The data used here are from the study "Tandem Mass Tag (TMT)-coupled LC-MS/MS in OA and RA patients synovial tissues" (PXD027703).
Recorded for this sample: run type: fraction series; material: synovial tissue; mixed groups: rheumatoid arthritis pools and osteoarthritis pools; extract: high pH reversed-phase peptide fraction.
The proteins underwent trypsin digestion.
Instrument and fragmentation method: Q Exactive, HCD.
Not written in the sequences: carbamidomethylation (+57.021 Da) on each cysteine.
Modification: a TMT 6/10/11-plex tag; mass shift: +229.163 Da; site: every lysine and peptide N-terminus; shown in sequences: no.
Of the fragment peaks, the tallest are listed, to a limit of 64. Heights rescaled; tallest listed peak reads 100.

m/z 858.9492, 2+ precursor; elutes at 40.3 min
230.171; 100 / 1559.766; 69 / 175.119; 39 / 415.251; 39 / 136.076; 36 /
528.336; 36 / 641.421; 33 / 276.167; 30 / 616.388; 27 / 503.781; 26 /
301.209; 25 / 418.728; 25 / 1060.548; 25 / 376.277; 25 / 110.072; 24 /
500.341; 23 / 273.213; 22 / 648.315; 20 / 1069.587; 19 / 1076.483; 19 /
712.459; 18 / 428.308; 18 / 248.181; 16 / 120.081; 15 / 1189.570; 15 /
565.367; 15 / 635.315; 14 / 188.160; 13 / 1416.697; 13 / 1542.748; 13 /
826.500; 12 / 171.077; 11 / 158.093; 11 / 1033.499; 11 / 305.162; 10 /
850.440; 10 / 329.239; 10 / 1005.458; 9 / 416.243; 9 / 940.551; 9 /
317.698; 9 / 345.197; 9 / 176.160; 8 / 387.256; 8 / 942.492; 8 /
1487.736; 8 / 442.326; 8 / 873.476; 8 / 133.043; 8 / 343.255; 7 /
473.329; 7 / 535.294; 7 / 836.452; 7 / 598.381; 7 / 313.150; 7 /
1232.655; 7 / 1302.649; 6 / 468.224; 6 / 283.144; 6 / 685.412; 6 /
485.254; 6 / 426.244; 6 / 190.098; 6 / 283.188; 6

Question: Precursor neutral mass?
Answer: 1715.884 Da. Working: subtract the proton mass 1.00728 from the m/z, then multiply by 2.

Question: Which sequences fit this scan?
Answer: {"ANLLANNEYYFR": "99%"}

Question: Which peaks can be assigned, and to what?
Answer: 120.081 [imm F], 136.076 [imm Y], 158.093 [y1-NH3], 175.119 [y1], 230.171 [whole tag], 273.213 [a1], 301.209 [b1], 305.162 [y2-NH3], 387.256 [a2], 415.251 [b2], 468.224 [y3-NH3], 485.254 [y3], 500.341 [a3], 528.336 [b3], 641.421 [b4], 648.315 [y4], 712.459 [b5], 826.500 [b6], 850.440 [precursor-NH3 2+], 940.551 [b7], 1069.587 [b8], 1076.483 [y8], 1189.570 [y9], 1232.655 [b9], 1302.649 [y10], 1416.697 [y11]